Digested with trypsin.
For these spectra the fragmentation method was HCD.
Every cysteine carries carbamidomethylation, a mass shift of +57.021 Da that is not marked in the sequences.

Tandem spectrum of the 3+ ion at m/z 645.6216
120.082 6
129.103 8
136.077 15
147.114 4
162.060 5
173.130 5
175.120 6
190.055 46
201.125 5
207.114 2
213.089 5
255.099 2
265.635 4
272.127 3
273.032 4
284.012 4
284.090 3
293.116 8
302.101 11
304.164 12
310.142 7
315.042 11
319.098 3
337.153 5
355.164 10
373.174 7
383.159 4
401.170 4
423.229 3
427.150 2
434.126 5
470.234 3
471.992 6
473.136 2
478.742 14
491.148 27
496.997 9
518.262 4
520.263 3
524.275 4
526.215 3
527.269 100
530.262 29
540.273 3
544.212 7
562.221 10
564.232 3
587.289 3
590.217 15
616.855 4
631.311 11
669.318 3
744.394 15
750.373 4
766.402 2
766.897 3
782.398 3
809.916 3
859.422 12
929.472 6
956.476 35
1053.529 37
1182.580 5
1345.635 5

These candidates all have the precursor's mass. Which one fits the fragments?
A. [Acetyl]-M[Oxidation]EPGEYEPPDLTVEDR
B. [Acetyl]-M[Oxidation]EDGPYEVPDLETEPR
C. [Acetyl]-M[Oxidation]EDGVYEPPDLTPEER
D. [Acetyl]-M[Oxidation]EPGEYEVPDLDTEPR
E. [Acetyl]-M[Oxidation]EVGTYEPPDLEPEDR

C fits best. Matched fragment ions of the b and y series: 4 for A, 10 for B, 18 for C, 3 for D and 3 for E.

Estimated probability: 0.99
Peak assignments:
ion	m/z
imm Y	136.077
a1	162.060
y1	175.120
b1	190.055
internal PD	213.089
b2-CH4SO	255.099
y4++	265.635
internal DGV	272.127
internal EDG-H2O	284.090
internal YE	293.116
internal EDG	302.101
y2	304.164
internal PPD	310.142
b2	319.098
internal EDGV	401.170
internal PPDL	423.229
b4-CH4SO	427.150
b3	434.126
b4-H2O	473.136
y8++	478.742
b4	491.148
y9-H2O++	518.262
internal PPDLT	524.275
b5-CH4SO	526.215
y9++	527.269
y4	530.262
a5	562.221
b5	590.217
y5	631.311
y6	744.394
y7	859.422
y8	956.476
y9	1053.529
y10	1182.580
y11	1345.635